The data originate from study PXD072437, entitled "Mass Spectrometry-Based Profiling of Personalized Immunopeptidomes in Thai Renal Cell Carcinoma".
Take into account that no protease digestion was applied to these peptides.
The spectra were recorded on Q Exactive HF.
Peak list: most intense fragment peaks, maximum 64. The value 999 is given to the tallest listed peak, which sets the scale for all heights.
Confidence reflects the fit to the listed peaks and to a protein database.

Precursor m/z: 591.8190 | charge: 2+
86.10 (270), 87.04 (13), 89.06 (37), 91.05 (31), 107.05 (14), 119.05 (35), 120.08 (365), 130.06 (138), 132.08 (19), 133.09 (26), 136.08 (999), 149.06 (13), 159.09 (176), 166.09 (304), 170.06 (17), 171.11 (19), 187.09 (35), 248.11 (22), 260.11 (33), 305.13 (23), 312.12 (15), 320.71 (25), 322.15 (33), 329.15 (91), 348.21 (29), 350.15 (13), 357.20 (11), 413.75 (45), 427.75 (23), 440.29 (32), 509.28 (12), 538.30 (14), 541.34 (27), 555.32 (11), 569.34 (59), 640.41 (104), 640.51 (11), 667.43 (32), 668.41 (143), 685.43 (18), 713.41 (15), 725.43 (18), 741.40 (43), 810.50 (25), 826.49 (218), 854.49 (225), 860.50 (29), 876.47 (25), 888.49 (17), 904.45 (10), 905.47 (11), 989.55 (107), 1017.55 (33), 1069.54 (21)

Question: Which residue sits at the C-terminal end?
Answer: F (phenylalanine).

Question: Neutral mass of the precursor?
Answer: 1181.623 Da, i.e. (m/z − 1.00728) × 2.

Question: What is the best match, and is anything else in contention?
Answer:
1. IGLREVWYF | very strong, 99%

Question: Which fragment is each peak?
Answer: 86.10 imm. L/I, 120.08 imm. F, 136.08 imm. Y, 159.09 imm. W, 166.09 y1+, 171.11 b2+, 322.15 int WY-CO, 329.15 y2+, 350.15 int WY, 427.75 b7++, 440.29 b4+, 509.28 b8++, 541.34 a5+, 569.34 b5+, 640.41 a6+, 668.41 b6+, 826.49 a7+, 854.49 b7+, 989.55 a8+, 1017.55 b8+, 1069.54 y8+